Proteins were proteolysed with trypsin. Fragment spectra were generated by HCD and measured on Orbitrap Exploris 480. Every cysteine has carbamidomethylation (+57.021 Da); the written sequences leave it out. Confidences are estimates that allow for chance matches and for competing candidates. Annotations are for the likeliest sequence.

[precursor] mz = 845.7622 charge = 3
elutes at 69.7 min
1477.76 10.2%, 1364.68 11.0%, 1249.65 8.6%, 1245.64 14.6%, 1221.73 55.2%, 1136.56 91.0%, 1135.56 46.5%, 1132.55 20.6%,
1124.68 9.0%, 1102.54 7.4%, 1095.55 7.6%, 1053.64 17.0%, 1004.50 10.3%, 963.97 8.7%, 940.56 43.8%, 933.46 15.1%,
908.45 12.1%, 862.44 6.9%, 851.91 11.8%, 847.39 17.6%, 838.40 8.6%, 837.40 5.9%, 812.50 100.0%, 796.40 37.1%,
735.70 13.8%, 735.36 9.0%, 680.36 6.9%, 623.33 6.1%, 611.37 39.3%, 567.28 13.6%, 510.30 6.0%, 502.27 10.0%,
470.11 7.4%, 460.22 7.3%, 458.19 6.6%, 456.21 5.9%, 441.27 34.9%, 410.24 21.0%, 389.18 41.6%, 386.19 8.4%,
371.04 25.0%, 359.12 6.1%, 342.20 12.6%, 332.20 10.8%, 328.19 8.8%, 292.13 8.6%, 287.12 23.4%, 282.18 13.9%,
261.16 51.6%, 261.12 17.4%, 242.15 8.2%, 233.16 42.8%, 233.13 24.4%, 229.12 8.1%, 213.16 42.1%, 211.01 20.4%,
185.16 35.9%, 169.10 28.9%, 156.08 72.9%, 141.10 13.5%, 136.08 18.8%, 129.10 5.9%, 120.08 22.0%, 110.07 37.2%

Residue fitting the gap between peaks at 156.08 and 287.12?
Delta = 131.04; match: methionine (M) (residue mass 131.04).

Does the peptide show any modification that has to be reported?
No, nothing to report.

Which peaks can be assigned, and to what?
Imm-H 110.07, Imm-F 120.08, Imm-Y 136.08, y1 156.08, a2 233.16, LGA internal 242.15, b2 261.16, y2 287.12, b3 332.20, EVL internal 342.20, NDE internal 359.12, y3 386.19, PYQ internal 389.18, NDEV internal 458.19, APYQ internal 460.22, PYQI internal 502.27, PEAIV internal 510.30, y12 2+ 623.33, y20 3+ 735.36, y20 3+ isotope 735.70, y7 796.40, y16 2+ 851.91, y17 2+ 908.45, y8 933.46, y18-NH3 2+ 963.97, y9 1004.50, y20 2+ 1102.54, y11 1132.55, y12 1245.64

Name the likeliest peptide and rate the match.
IFAPYQINDEVLGAAHPEAIVMH (99%)